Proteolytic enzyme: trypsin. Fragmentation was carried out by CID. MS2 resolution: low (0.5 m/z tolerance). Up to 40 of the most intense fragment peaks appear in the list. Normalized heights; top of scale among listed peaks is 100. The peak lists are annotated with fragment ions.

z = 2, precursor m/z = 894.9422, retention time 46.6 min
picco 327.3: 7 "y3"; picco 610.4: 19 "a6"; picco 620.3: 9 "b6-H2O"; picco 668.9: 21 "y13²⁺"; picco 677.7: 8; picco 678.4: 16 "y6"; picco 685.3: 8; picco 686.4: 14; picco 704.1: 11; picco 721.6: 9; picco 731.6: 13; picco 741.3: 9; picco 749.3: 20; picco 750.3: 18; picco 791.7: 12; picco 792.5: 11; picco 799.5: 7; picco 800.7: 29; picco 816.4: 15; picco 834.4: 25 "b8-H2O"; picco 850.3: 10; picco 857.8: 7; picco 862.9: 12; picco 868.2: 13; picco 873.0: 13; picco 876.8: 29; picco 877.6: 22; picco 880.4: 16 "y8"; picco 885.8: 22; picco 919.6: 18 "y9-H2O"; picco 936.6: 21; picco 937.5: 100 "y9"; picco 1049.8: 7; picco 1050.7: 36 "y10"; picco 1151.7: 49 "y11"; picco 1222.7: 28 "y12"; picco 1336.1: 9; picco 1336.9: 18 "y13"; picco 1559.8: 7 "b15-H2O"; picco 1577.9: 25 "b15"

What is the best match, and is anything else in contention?
STTYNATIGMATNK[+8.0142]DGK[+8.0142] (0.99)

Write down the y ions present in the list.
y3, y6, y8, y9, y10, y11, y12 and y13.

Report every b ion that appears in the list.
b15.